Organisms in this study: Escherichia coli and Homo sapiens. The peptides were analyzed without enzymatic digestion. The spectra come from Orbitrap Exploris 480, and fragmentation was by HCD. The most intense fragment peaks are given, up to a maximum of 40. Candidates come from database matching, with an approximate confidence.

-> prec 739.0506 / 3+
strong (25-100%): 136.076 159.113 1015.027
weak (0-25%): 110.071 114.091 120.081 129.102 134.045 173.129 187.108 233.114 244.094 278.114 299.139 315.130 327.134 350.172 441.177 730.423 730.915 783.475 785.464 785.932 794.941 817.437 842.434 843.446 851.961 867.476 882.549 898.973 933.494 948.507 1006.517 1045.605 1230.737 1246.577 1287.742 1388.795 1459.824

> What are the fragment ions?
159.113,a2
136.076,imm Y
1015.027,y18++
783.475,y7
187.108,b2
933.494,y17++
851.961,y16++
299.139,internal YY-CO
1045.605,y9
1287.742,y12
1388.795,y13
730.423,y14++
882.549,y8
244.094,internal NE
350.172,b3
843.446,y16-NH3++
794.941,y15++
1006.517,y18-NH3++
1459.824,y14
327.134,internal YY
441.177,internal YYN
315.130,internal NEA
134.045,y1
233.114,y2
785.932,y15-H2O++
278.114,internal YN

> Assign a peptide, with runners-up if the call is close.
SVYYNEATGGKYVPRAILVD
ID confidence: 99%

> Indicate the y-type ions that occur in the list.
y1, y2, y7, y8, y9, y12, y13, y14, y15, y16, y17 and y18.